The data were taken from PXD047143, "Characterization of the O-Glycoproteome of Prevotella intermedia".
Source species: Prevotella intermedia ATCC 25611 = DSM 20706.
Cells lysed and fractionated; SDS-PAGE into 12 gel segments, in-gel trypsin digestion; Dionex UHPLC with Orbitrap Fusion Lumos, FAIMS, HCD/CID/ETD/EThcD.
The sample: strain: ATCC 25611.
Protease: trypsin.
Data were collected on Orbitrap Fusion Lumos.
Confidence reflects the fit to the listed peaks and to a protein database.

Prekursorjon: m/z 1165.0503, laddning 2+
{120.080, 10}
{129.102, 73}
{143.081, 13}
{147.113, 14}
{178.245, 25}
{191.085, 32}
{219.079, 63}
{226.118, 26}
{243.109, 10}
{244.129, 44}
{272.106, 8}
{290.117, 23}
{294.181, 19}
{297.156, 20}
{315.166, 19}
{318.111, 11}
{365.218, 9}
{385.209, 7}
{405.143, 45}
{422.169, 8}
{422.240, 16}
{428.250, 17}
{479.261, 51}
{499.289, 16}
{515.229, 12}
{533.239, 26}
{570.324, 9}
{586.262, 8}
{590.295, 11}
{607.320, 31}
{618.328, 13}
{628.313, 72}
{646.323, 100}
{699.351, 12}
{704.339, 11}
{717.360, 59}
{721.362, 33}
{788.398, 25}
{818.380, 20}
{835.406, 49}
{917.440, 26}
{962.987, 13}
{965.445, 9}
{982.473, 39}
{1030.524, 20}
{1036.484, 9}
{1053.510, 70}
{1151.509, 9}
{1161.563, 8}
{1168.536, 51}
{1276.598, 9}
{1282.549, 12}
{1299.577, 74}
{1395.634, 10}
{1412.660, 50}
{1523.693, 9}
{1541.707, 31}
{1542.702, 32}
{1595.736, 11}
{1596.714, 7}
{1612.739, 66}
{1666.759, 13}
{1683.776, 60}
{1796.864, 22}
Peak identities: imm. F (120.080), y1-H2O (129.102), internal AA (143.081), y1 (147.113), a2 (191.085), b2 (219.079), internal NQ (243.109), internal DK (244.129), b3-H2O (272.106), b3 (290.117), y2 (294.181), internal ADK (315.166), internal MAD (318.111), y3 (365.218), internal LAAE (385.209), b4 (405.143), y4 (422.240), internal ADKL (428.250), y5 (479.261), b5-H2O (515.229), b5 (533.239), y6-NH3 (590.295), y6 (607.320), a6 (618.328), b6-H2O (628.313), b6 (646.323), b7-H2O (699.351), y7-NH3 (704.339), b7 (717.360), y7 (721.362), b8 (788.398), y8-NH3 (818.380), y8 (835.406), b9 (917.440), y18^2 (962.987), y9-NH3 (965.445), y9 (982.473), b10 (1030.524), y10-NH3 (1036.484), y10 (1053.510), y11-NH3 (1151.509), b11 (1161.563), y11 (1168.536), b12 (1276.598), y12-NH3 (1282.549), y12 (1299.577), y13-NH3 (1395.634), y13 (1412.660), y14-H2O (1523.693), y14 (1541.707), y14 M+1 (1542.702), y15 (1612.739), y16-NH3 (1666.759), y16 (1683.776), y17 (1796.864)
Shortlist:
1. SMADKLAAEIMDAFNNQGGAFK [99%]
Formula: C100H157N27O33S2
Error: -0.8 ppm
Intensity explained: 92%
Bond coverage: 20 of 21
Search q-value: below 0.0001
Residues the ladder does not order: S1-M2